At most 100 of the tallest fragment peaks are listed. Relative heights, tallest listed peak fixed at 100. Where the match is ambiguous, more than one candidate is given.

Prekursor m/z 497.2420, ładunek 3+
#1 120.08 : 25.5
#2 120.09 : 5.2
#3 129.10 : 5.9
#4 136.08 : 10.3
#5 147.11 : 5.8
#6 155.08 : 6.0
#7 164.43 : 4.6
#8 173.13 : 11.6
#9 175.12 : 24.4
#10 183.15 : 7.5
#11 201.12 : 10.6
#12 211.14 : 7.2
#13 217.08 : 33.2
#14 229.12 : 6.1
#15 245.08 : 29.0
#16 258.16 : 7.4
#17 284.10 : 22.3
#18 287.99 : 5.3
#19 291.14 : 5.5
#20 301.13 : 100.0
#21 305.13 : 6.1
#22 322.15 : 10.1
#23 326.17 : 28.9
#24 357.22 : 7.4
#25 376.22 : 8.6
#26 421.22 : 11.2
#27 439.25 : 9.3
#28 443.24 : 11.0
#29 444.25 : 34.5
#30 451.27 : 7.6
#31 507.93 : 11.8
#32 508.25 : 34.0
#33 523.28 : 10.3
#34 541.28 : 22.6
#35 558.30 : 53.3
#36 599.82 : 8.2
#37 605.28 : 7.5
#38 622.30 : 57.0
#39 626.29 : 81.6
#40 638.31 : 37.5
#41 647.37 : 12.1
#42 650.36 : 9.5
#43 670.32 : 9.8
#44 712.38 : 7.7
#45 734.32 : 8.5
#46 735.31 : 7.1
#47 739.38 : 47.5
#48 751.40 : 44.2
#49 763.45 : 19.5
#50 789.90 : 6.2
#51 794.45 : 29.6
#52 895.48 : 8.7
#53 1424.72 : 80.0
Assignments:
imm(Y): 136.08
y1: 175.12
y2-CH4SO: 258.16
b2: 301.13
y2-NH3: 305.13
y2: 322.15
int(PID): 326.17
y3-CH4SO: 357.22
y3: 421.22
int(PIDI): 439.25
y4-CH4SO: 444.25
y4: 508.25
y5-CH4SO: 558.30
y5: 622.30
b5: 626.29
y6-NH3: 734.32
b6: 739.38
Top candidate: YHPIDIENSVM[+15.9949]R 99%
Molecular formula: C64H100N18O21S
Explained intensity: 49%
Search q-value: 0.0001
Measured neutral mass: 1488.704 Da

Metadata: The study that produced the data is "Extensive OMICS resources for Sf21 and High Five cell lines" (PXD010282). The study covers Spodoptera frugiperda and Trichoplusia ni. Recorded for this sample: strain: High Five; material: cells; extract: tryptic peptides, high pH reversed-phase prefractionated; method: MaxQuant Andromeda peak list, HCD FTMS. Proteins were subjected to digestion with trypsin. The peak lists were processed by MaxQuant, which moves fragments of known charge to their 1+ m/z.